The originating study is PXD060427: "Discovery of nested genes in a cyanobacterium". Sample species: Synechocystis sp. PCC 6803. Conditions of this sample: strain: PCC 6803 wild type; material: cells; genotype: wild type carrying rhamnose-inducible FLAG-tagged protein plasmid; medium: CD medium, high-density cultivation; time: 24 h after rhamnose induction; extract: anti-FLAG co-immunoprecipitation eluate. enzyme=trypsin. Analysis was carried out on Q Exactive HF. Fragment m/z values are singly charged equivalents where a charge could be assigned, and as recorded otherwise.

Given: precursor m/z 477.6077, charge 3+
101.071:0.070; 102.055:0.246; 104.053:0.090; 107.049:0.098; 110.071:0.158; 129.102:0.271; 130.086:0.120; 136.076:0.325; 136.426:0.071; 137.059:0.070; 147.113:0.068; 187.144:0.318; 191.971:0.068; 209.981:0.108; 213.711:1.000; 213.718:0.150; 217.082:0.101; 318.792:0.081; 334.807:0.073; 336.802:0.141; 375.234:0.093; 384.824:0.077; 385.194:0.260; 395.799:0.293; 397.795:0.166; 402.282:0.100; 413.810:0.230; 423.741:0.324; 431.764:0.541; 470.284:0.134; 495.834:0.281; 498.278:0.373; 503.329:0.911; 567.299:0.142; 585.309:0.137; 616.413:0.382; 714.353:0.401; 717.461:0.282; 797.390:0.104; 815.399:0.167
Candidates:
#1 RNGGISETITVRK: very strong, 99%
Chemical formula: C59H107N21O20 | Monoisotopic mass: 1429.8001 Da | Error: +0.8 ppm | Organism: Synechocystis sp. | Measured neutral mass: 1429.801 Da
Peak labels: 147.11 is y1; 402.28 is y3; 503.33 is y4; 616.41 is y5; 717.46 is y6; 385.19 is b4; 498.28 is b5; 585.31 is b6; 714.35 is b7; 815.40 is b8; 129.10 is y1-H2O; 130.09 is y1-NH3; 567.30 is b6-H2O; 797.39 is b8-H2O; 470.28 is a5; 102.06 is E immonium